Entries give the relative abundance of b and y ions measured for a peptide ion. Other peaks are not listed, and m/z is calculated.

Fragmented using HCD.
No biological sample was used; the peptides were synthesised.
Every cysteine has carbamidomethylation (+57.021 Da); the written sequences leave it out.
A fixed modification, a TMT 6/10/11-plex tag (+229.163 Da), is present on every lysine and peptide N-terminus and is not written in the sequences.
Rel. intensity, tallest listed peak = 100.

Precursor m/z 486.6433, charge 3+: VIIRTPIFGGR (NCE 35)
175.119	30	y1
218.619	2	y4++
232.140	2	y2
275.161	1	y5++
289.162	18	y3
323.687	33	y6++
329.239	25	b1
356.258	100	b4++
374.211	5	y7++
406.781	31	b5++
436.230	61	y4
442.323	48	b2
452.262	3	y8++
508.804	7	y9++
511.850	28	b7++
549.314	14	y5
555.407	18	b3
565.346	20	y10++
585.384	14	b8++
613.895	16	b9++
642.406	24	b10++
646.367	55	y6
747.415	19	y7

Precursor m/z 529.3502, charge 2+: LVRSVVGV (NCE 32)
118.086	17	y1
175.108	90	y2
274.176	35	y3
343.232	27	b4++
358.227	4	y7++
392.766	56	b5++
442.300	100	b6++
470.811	73	b7++
598.424	3	b3
616.378	8	y6
715.446	28	y7
784.524	9	b5
883.593	15	b6
940.614	5	b7

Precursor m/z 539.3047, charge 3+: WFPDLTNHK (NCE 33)
257.171	61	y2++
314.192	33	y3++
364.716	24	y4++
376.276	100	y1
416.250	26	b1
421.258	40	y5++
513.335	58	y2
527.298	8	y7++
563.318	55	b2
627.378	33	y3
728.425	12	y4
775.398	95	b4
888.482	16	b5
989.529	8	b6
1103.572	6	b7

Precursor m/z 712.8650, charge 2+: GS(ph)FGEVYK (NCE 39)
287.192	60	b1
376.276	100	y1
454.190	8	b2
539.339	77	y2
638.407	35	y3
658.280	3	b4
767.450	10	y4
787.323	5	b5
824.472	19	y5
971.540	12	y6
1049.454	2	b7

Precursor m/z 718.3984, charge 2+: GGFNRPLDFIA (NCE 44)
203.139	12	y2
287.192	18	b1
344.213	43	b2
381.216	29	b5++
429.743	5	b6++
486.285	7	b7++
491.282	50	b3
543.798	100	b8++
575.306	1	y10++
578.318	4	y5
605.324	31	b4
617.333	7	b9++
673.875	2	b10++
675.371	2	y6
761.426	2	b5
831.472	4	y7
858.478	7	b6
945.515	1	y8
1086.589	6	b8
1092.584	1	y9
1149.605	1	y10

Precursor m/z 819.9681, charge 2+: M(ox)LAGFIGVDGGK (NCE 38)
376.276	16	y1
377.206	22	b1
433.297	9	y2
490.319	100	y3
561.327	8	b3
575.327	5	y10++
605.346	30	y4
618.348	6	b4
704.414	9	y5
761.435	44	y6
765.417	7	b5
874.520	17	y7
878.501	2	b6
935.522	1	b7
1021.588	6	y8
1078.609	16	y9
1149.646	12	y10
1262.731	6	y11

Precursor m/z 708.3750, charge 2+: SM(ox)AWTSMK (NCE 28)
317.202	50	b1
376.276	50	y1
594.348	50	y3
695.396	100	y4

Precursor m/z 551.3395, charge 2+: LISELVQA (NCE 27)
218.114	33	y2
317.182	4	y3
343.254	1	b1
456.338	3	b2
543.370	2	b3
672.413	40	b4
785.497	100	b5
884.565	80	b6

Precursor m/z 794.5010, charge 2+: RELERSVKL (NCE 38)
386.271	86	b1
489.360	36	y2
515.314	33	b2
550.325	9	b7++
588.428	29	y3
601.869	11	y8++
675.460	48	y4
728.954	100	b8++
757.441	79	b4
831.561	58	y5
913.542	15	b5
960.604	16	y6
1073.688	35	y7
1202.731	51	y8

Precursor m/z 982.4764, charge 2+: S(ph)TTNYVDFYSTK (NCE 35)
376.276	100	y1
397.169	40	b1
477.323	63	y2
498.216	2	b2
564.355	98	y3
713.307	10	b4
727.419	47	y4
874.487	90	y5
876.370	8	b5
989.514	54	y6
1088.583	26	y7
1090.466	11	b7
1237.534	2	b8
1251.646	13	y8
1365.689	10	y9
1400.597	2	b9
1466.736	6	y10
1567.784	5	y11

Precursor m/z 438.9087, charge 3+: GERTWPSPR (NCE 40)
175.119	28	y1
228.632	12	y4++
272.172	18	y2
286.671	22	b3++
287.192	4	b1
337.195	10	b4++
359.204	16	y3
416.234	36	b2
430.235	26	b5++
450.246	8	y7++
456.257	100	y4
478.761	6	b6++
522.277	24	b7++
642.336	15	y5
673.383	1	b4
743.383	11	y6
859.462	2	b5